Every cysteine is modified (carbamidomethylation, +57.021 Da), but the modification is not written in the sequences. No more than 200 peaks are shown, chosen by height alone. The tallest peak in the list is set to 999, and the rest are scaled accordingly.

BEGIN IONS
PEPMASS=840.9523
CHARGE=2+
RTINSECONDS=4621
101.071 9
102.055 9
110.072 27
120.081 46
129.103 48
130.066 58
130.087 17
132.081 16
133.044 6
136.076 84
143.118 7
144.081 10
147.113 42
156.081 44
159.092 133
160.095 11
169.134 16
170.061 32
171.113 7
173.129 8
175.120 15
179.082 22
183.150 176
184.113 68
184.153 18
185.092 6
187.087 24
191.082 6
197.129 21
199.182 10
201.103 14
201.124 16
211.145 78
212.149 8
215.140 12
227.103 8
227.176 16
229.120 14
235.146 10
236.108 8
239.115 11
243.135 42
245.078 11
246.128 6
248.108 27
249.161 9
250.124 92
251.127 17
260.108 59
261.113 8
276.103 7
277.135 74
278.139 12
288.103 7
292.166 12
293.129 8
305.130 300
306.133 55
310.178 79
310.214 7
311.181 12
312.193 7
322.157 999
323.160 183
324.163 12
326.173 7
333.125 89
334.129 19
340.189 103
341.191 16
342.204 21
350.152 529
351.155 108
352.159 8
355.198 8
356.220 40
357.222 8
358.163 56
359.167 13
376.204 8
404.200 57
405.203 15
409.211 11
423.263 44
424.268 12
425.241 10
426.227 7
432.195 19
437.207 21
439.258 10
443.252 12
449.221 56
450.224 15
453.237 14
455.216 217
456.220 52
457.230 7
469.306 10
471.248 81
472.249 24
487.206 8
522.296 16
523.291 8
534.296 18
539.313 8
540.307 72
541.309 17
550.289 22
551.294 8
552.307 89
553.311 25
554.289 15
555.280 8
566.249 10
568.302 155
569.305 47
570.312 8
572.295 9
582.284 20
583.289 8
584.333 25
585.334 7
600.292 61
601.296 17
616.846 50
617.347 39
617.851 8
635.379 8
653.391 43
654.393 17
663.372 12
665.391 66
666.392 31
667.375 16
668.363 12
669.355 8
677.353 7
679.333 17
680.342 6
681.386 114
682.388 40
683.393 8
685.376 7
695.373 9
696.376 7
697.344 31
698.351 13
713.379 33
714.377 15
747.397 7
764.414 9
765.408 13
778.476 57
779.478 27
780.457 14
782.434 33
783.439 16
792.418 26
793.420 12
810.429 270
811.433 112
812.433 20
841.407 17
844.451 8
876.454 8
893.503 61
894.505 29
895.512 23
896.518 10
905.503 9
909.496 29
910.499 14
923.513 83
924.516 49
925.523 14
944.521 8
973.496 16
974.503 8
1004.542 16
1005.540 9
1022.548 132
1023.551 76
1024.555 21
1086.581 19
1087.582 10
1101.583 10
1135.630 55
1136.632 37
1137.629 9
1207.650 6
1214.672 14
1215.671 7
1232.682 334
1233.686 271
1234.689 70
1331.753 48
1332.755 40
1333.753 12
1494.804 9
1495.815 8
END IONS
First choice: WYVPIEDLLEIYK
ID confidence: probable
Other candidates: none
Precursor mass error: +5.3 ppm | Share of listed intensity explained: 66% | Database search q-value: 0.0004 | Source protein: Phosphatidylinositol-glycan-specific phospholipase D (GPLD1, A0A6J2DMD4) | Position in protein: 185-197 | Taxon: Zalophus californianus | Measured neutral mass: 1679.890 Da
Ion assignments:
102.06,immonium E
129.10,y1-H2O
130.09,y1-NH3
136.08,immonium Y
147.11,y1
159.09,immonium W
160.10,immonium W 13C
169.13,int VP-CO
183.15,int PI-CO
184.15,int PI-CO 13C
197.13,int VP
199.18,int LL-CO
201.12,int DL-CO
211.15,int PI
212.15,int PI 13C
215.14,int IE-CO
227.18,int LL
229.12,int DL
243.14,int IE
245.08,int ED
292.17,y2-H2O
310.18,y2
310.21,int VPI
311.18,y2 13C
322.16,a2
323.16,a2 13C
324.16,a2 13C2
340.19,int PIE
341.19,int PIE 13C
342.20,int DLL
350.15,b2
351.16,b2 13C
352.16,b2 13C2
356.22,int LLE
357.22,int LLE 13C
358.16,int IED
359.17,int IED 13C
423.26,y3
424.27,y3 13C
439.26,int VPIE
449.22,b3
450.22,b3 13C
455.22,int PIED
456.22,int PIED 13C
469.31,int LLEI
471.25,int IEDL
472.25,int IEDL 13C
534.30,y4-H2O
552.31,y4
553.31,y4 13C
568.30,int PIEDL
569.31,int PIEDL 13C
570.31,int PIEDL 13C2
616.85,y10 2+
617.35,y10 2+ 13C
617.85,y10 2+ 13C2
665.39,y5
666.39,y5 13C
681.39,int PIEDLL
682.39,int PIEDLL 13C
683.39,int PIEDLL 13C2
778.48,y6
779.48,y6 13C
893.50,y7
894.51,y7 13C
895.51,y7 13C2
896.52,y7 13C3
1004.54,y8-H2O
1005.54,y8-H2O 13C
1022.55,y8
1023.55,y8 13C
1024.56,y8 13C2
1135.63,y9
1136.63,y9 13C
1137.63,y9 13C2
1214.67,y10-H2O
1215.67,y10-H2O 13C
1232.68,y10
1233.69,y10 13C
1234.69,y10 13C2
1331.75,y11
1332.76,y11 13C
1333.75,y11 13C2

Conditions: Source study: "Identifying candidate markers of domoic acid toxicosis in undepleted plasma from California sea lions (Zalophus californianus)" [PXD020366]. The biological material was derived from Zalophus californianus. Re-analysis of undepleted plasma from California sea lions with or without chronic domoic acid toxicosis, to find candidate protein markers of the disease. 31 plasma samples (14 with toxicosis, 17 without) were analysed in randomized order by label-free shotgun proteomics, with a pooled sample as technical replicate. The sample: material: plasma, undepleted. Enzyme: trypsin. Mass spectrometer: Orbitrap Fusion Lumos.